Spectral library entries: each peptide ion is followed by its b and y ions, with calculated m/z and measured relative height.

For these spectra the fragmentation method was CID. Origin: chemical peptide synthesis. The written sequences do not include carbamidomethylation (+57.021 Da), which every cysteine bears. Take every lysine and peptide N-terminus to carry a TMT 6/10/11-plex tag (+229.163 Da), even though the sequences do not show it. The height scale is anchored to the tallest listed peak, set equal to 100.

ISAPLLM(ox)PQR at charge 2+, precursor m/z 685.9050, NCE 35
1028.556 100 (y9)
501.323 95 (b3)
870.487 91 (y7)
343.254 88 (b1)
971.580 71 (b7)
430.286 51 (b2)
824.544 46 (b6)
400.230 33 (y3)
941.524 25 (y8)
711.460 23 (b5)
1196.691 18 (b9)
660.350 10 (y5)
471.266 8 (y8(2+))
547.266 8 (y4)
598.376 4 (b4)
514.781 2 (y9(2+))
773.434 2 (y6)
1068.632 2 (b8)
303.178 1 (y2)

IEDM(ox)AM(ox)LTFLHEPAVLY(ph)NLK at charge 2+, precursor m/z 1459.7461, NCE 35
1226.675 100 (y8)
1692.818 39 (b12)
587.324 32 (b3)
1426.716 31 (b10)
1166.563 26 (b8)
1492.776 26 (y10)
1355.717 23 (y9)
1313.632 22 (b9)
959.516 18 (y5)
1129.622 18 (y7)
1158.548 18 (b17(2+))
1563.775 18 (b11)
1058.585 16 (y6)
1065.516 12 (b7)
1605.860 12 (y11)
1752.929 11 (y12)
1959.976 11 (b15)
1224.101 10 (y18(2+))
1272.112 10 (b19(2+))
1215.570 9 (b18(2+))
1288.623 9 (y19(2+))
603.403 8 (y3)
1853.976 8 (y13)
846.432 6 (y4)
1860.907 6 (b14)
1967.060 6 (y14)
472.297 5 (b2)
489.360 5 (y2)
734.359 5 (b4)
746.892 4 (y10(2+))
805.396 3 (b5)
876.968 3 (y12(2+))
927.492 3 (y13(2+))
952.432 3 (b6)
984.034 2 (y14(2+))
1057.552 2 (y15(2+))
1789.870 2 (b13)
980.492 1 (b15(2+))

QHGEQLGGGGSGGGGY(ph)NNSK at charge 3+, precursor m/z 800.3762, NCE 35
922.494 100 (b6)
691.394 89 (y4)
676.331 87 (b13(2+))
739.317 82 (y14(2+))
704.842 78 (b14(2+))
854.868 71 (b16(2+))
911.889 65 (b17(2+))
682.296 60 (y12(2+))
577.351 59 (y3)
463.308 58 (y2)
733.353 53 (b15(2+))
979.516 53 (b7)
1048.466 53 (y7)
809.410 49 (b5)
681.352 48 (b4)
991.445 45 (y6)
619.310 42 (b11(2+))
405.209 41 (b5(2+))
518.772 40 (b8(2+))
1162.509 40 (y9)
1105.488 38 (y8)
575.794 37 (b10(2+))
710.806 36 (y13(2+))
495.288 35 (b2)
1036.537 35 (b8)
376.276 34 (y1)
1093.559 34 (b9)
461.751 32 (b6(2+))
653.785 32 (y11(2+))
581.758 31 (y9(2+))
490.262 30 (b7(2+))
547.283 30 (b9(2+))
952.920 30 (y18(2+))
934.423 27 (y5)
1150.580 26 (b10)
625.274 25 (y10(2+))
647.820 25 (b12(2+))
968.910 24 (b18(2+))
1012.426 20 (b19(2+))
358.229 17 (b1)
496.226 17 (y6(2+))
553.247 17 (y8(2+))
1237.612 17 (b11)
552.309 16 (b3)
859.888 15 (y16(2+))
1021.450 14 (y19(2+))
467.715 13 (y5(2+))
524.737 12 (y7(2+))
924.410 12 (y17(2+))
1294.634 11 (b12)
1249.541 10 (y10)
248.147 9 (b2(2+))
1351.655 8 (b13)
1477.627 8 (y14)
341.180 7 (b4(2+))
1306.563 7 (y11)
1420.606 6 (y13)
1363.584 5 (y12)
276.658 2 (b3(2+))
346.200 2 (y4(2+))

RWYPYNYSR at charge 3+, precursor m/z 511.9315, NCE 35
555.290 100 (b6(2+))
799.373 57 (y6)
636.822 53 (b7(2+))
680.338 53 (b8(2+))
539.257 48 (y4)
702.321 43 (y5)
498.269 31 (b5(2+))
400.190 24 (y6(2+))
175.119 18 (y1)
425.214 17 (y3)
368.211 16 (b3(2+))
386.271 16 (b1)
286.679 14 (b2(2+))
416.737 13 (b4(2+))
481.722 13 (y7(2+))
735.414 8 (b3)
193.639 7 (b1(2+))
962.437 7 (y7)
262.151 5 (y2)
572.351 5 (b2)
1109.573 5 (b6)
1148.516 4 (y8)
574.762 3 (y8(2+))
995.530 2 (b5)
351.664 1 (y5(2+))

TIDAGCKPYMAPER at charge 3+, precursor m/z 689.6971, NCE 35
754.881 100 (y11(2+))
559.329 46 (b3)
946.986 31 (b13(2+))
603.292 28 (y5)
833.938 27 (b11(2+))
863.408 19 (y7)
798.420 18 (b10(2+))
868.937 13 (y13(2+))
732.900 10 (b9(2+))
812.395 9 (y12(2+))
719.363 7 (y10(2+))
610.837 6 (y8(2+))
331.218 4 (b1)
444.302 4 (b2)
630.366 4 (b4)
401.214 3 (y3)
472.251 3 (y4)
651.368 3 (b8(2+))
847.418 3 (b6)
1220.666 3 (y8)
766.355 2 (y6)
1204.676 2 (b7)
882.465 1 (b12(2+))

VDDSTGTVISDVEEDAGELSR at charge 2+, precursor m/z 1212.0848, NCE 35
632.336 100 (y6)
1104.517 100 (y10)
559.292 82 (b3)
1319.653 64 (b11)
1864.877 54 (y18)
1791.833 48 (b15)
1306.576 43 (y12)
1117.594 40 (b9)
1004.510 37 (b8)
1419.660 37 (y13)
444.266 31 (b2)
747.363 27 (y7)
876.406 26 (y8)
1005.448 25 (y9)
1676.797 25 (y16)
905.441 19 (b7)
1979.904 18 (y19)
1547.764 15 (b13)
1518.728 14 (y14)
646.325 11 (b4)
1418.721 11 (b12)
804.394 10 (b6)
1619.776 8 (y15)
375.235 6 (y3)
561.299 6 (y5)
1219.544 6 (y11)
1777.845 6 (y17)
1862.870 4 (b16)
1919.892 2 (b17)
504.278 1 (y4)

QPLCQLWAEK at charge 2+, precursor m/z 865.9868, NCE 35
1373.745 100 (y9)
358.229 43 (b1)
762.435 34 (y4)
576.355 26 (y3)
969.539 19 (b6)
376.276 18 (y1)
505.318 16 (y2)
1355.698 15 (b9)
687.376 12 (y9(2+))
1155.618 12 (b7)
1163.608 12 (y7)
875.519 11 (y5)
1003.577 10 (y6)
1226.655 9 (b8)
568.366 8 (b3)
856.455 8 (b5)
728.396 6 (b4)
1276.692 3 (y8)
455.282 2 (b2)

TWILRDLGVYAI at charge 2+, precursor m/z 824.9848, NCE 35
723.919 100 (b10(2+))
759.438 99 (b11(2+))
642.387 53 (b9(2+))
507.800 24 (b6(2+))
1283.767 17 (b9)
564.342 14 (b7(2+))
750.403 14 (y7)
592.853 12 (b8(2+))
743.465 12 (b4)
630.381 11 (b3)
1014.593 11 (b6)
517.297 10 (b2)
566.840 9 (y10(2+))
1318.752 9 (y11)
906.504 8 (y8)
659.880 7 (y11(2+))
635.376 6 (y6)
1019.588 6 (y9)
331.218 5 (b1)
1132.672 5 (y10)
1184.699 4 (b8)
1446.831 4 (b10)
465.271 2 (y4)
1127.677 2 (b7)
899.566 1 (b5)

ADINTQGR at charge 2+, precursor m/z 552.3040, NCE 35
688.374 100 (y6)
416.234 94 (b2)
643.361 28 (b4)
529.318 27 (b3)
929.489 22 (b7)
803.401 17 (y7)
872.468 15 (b6)
744.409 12 (b5)
575.290 10 (y5)
301.207 9 (b1)
461.247 7 (y4)
175.119 5 (y1)
344.690 4 (y6(2+))
232.140 3 (y2)
402.204 3 (y7(2+))
231.127 2 (y4(2+))
360.199 2 (y3)